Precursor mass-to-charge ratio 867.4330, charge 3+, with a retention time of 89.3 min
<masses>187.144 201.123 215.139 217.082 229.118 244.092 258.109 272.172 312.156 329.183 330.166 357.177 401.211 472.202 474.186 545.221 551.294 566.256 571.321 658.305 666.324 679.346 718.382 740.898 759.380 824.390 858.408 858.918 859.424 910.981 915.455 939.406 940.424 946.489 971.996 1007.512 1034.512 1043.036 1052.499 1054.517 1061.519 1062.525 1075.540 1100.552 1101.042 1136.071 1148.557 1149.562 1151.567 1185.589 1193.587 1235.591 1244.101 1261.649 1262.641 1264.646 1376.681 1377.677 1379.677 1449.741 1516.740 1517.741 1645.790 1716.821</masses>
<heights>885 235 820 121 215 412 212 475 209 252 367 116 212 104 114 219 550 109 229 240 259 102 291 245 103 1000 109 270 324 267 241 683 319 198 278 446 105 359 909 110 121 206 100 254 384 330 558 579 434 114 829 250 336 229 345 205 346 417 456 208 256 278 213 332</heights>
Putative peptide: ITDADAALIAEHDLVLDGTDSFAAR (very strong, 99%)
Calculated mass: 2599.2766 Da
Mass error: +0.2 ppm
Intensity explained: 65%
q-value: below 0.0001
Protein match: Molybdopterin-synthase adenylyltransferase (Pden_1945, A1B3E4)
Neutral mass: 2599.277 Da
Order not shown by the fragments: G18-T19, S21-R25
Fragment matches: 187.144 -> a2, 201.123 -> internal DL-CO, 215.139 -> b2, 217.082 -> internal TD, 229.118 -> internal DL, 258.109 -> internal ADA, 312.156 -> b3-H2O, 330.166 -> b3, 401.211 -> b4, 551.294 -> y5, 658.305 -> b7, 666.324 -> y6, 824.390 -> y8, 858.918 -> y16 2+, 859.424 -> y16 2+ isotope, 915.455 -> y17 2+, 939.406 -> y9, 971.996 -> y18 2+, 1007.512 -> y19 2+, 1034.512 -> y20-NH3 2+, 1043.036 -> y20 2+, 1052.499 -> y10, 1100.552 -> y21 2+, 1136.071 -> y22 2+, 1151.567 -> y11, 1193.587 -> y23 2+, 1235.591 -> y24-NH3 2+, 1244.101 -> y24 2+, 1264.646 -> y12, 1379.677 -> y13, 1449.741 -> b14, 1516.740 -> y14, 1517.741 -> y14 isotope, 1645.790 -> y15, 1716.821 -> y16
Probably mixed in: AGDIDLSDDIFGLEPR [z=2] - 244.092 -> b3, 272.172 -> y2, 357.177 -> b4, 472.202 -> b5, 571.321 -> y5, 1148.557 -> y10, 1261.649 -> y11

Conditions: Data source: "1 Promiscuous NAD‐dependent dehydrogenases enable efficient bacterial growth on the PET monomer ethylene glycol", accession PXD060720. Origin (species): Paracoccus denitrificans SD1. Sample details: material: cells. Proteolysis was carried out with trypsin. Instrument: Orbitrap Exploris 480 (fragmentation by HCD).